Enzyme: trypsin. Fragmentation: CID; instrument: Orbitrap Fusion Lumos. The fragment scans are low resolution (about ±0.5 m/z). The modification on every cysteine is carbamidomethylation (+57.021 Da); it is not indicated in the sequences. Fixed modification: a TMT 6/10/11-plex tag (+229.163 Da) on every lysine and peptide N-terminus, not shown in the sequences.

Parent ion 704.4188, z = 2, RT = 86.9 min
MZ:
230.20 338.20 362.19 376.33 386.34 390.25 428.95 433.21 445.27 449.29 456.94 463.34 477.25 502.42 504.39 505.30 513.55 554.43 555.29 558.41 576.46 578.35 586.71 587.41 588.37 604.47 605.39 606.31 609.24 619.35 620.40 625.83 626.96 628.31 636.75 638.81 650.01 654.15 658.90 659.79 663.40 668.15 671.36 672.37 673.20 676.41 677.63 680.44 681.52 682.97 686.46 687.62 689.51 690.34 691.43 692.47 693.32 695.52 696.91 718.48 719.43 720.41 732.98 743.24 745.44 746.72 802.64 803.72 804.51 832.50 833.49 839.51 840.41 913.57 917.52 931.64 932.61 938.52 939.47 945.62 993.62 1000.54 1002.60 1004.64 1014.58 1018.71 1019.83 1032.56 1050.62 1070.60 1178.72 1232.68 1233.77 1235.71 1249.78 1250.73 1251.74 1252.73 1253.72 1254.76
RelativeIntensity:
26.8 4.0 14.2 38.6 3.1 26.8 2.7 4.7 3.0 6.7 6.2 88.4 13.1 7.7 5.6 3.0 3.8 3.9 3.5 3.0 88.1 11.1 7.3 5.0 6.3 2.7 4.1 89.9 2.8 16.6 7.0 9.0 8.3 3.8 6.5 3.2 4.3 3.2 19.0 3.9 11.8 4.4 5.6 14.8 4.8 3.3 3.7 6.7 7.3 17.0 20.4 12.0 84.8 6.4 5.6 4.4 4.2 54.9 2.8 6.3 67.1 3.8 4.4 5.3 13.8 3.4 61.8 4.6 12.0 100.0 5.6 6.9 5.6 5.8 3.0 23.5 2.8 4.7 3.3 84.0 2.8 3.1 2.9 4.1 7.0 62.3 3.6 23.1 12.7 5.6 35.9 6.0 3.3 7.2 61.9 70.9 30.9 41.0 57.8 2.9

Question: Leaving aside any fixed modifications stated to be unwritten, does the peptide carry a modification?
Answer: No modifications to list.

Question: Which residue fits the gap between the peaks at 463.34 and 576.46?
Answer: Taking the difference yields 113.12, in agreement with leucine or isoleucine (L/I), residue mass 113.08.

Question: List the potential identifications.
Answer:
- CSELLLSK | confident

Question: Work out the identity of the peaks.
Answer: b5 at 832.50; b3 at 606.31; y2 at 463.34; y3 at 576.46; y4 at 689.51; b6 at 945.62; b4 at 719.43; y7 at 1018.71; y5 at 802.64; prec-H2O^2 at 695.52; y1 at 376.33; b1 at 390.25; y6 at 931.64; b7 at 1032.56; a1 at 362.19; b2 at 477.25; a5 at 804.51; a3 at 578.35; b7-H2O at 1014.58; a2 at 449.29; y4 M+1 at 690.34; b3-H2O at 588.37; y6-H2O at 913.57; b5 M+1 at 833.49; y5 M+1 at 803.72; a7 at 1004.64; b4 M+1 at 720.41; y7 M+1 at 1019.83; y3-H2O at 558.41; y6 M+1 at 932.61

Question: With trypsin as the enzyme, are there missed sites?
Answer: None present.